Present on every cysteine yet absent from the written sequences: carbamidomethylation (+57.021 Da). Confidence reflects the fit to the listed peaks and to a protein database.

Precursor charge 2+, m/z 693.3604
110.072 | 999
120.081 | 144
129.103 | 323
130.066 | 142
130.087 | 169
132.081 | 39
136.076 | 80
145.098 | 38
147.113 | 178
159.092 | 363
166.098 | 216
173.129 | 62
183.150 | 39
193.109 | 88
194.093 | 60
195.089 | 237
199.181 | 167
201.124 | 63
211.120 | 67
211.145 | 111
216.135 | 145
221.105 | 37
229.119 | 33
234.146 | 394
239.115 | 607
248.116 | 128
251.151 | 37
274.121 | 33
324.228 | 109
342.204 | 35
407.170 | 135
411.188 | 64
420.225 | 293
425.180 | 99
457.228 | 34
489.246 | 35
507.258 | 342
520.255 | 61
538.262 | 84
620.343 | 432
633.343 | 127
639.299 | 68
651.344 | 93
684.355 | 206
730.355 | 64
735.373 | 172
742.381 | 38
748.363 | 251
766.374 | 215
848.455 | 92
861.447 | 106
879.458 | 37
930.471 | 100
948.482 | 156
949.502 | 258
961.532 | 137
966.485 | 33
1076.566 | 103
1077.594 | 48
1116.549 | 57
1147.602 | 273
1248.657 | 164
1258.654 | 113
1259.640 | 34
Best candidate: HTADLLDLSWSK
Conf.: 0.99
Modifications: none
Monoisotopic mass: 1384.6987 Da
Error: +5.5 ppm
From protein: WD repeat-containing protein 44 (WDR44, Q5JSH3)
Taxon: Homo sapiens
Residues the ladder does not order: none
Marked peaks:
110.072 | 999 <Imm-H>
120.081 | 144 <none>
129.103 | 323 <y1-H2O>
130.066 | 142 <none>
130.087 | 169 <y1-NH3>
132.081 | 39 <none>
136.076 | 80 <none>
145.098 | 38 <none>
147.113 | 178 <y1>
159.092 | 363 <Imm-W>
166.098 | 216 <none>
173.129 | 62 <internal LS-CO>
183.150 | 39 <none>
193.109 | 88 <none>
194.093 | 60 <none>
195.089 | 237 <none>
199.181 | 167 <none>
201.124 | 63 <internal LS>
211.120 | 67 <a2>
211.145 | 111 <none>
216.135 | 145 <y2-H2O>
221.105 | 37 <b2-H2O>
229.119 | 33 <internal DL>
234.146 | 394 <y2>
239.115 | 607 <b2>
248.116 | 128 <none>
251.151 | 37 <none>
274.121 | 33 <internal SW>
324.228 | 109 <none>
342.204 | 35 <internal DLL>
407.170 | 135 <b4-H2O>
411.188 | 64 <none>
420.225 | 293 <y3>
425.180 | 99 <b4>
457.228 | 34 <internal DLLD>
489.246 | 35 <y4-H2O>
507.258 | 342 <y4>
520.255 | 61 <b5-H2O>
538.262 | 84 <b5>
620.343 | 432 <y5>
633.343 | 127 <b6-H2O>
639.299 | 68 <none>
651.344 | 93 <b6>
684.355 | 206 <prec-H2O++>
730.355 | 64 <none>
735.373 | 172 <y6>
742.381 | 38 <none>
748.363 | 251 <b7-H2O>
766.374 | 215 <b7>
848.455 | 92 <y7>
861.447 | 106 <b8-H2O>
879.458 | 37 <b8>
930.471 | 100 <none>
948.482 | 156 <b9-H2O>
949.502 | 258 <none>
961.532 | 137 <y8>
966.485 | 33 <b9>
1076.566 | 103 <y9>
1077.594 | 48 <none>
1116.549 | 57 <none>
1147.602 | 273 <y10>
1248.657 | 164 <y11>
1258.654 | 113 <none>
1259.640 | 34 <none>

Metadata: Organism: Homo sapiens. Peptide fragmentation: HCD.